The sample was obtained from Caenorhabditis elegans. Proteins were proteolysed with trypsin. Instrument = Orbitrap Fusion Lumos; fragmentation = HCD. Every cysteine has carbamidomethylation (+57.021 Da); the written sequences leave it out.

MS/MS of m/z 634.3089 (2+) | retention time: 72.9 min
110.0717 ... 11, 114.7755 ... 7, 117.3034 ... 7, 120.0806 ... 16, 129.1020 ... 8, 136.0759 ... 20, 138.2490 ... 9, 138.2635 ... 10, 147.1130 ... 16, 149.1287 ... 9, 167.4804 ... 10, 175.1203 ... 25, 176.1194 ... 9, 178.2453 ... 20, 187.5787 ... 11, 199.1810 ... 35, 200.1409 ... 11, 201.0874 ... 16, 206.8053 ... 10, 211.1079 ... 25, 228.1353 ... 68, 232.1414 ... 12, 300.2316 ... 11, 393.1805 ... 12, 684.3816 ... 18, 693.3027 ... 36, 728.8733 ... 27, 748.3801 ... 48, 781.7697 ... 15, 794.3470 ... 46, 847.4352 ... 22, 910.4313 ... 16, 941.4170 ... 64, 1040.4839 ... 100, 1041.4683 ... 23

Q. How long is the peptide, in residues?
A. 11 residues in total.

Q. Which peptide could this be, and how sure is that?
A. VQVFTGVCSDR [0.99]

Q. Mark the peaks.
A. imm. F = 120.08, y1 = 175.12, a2 = 200.14, b2-17 = 211.11, b2 = 228.14, y6 = 693.30, y7 = 794.35, y8 = 941.42, y9 = 1040.48

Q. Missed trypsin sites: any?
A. Missed cleavages: none.

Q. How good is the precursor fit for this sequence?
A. Calculation gives m/z 634.3086, hence an error of +0.5 ppm.

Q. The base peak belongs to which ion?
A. The signal at m/z 1040.4839 corresponds to y9, namely the last 9 residues (VFTGVCSDR), charge 1+.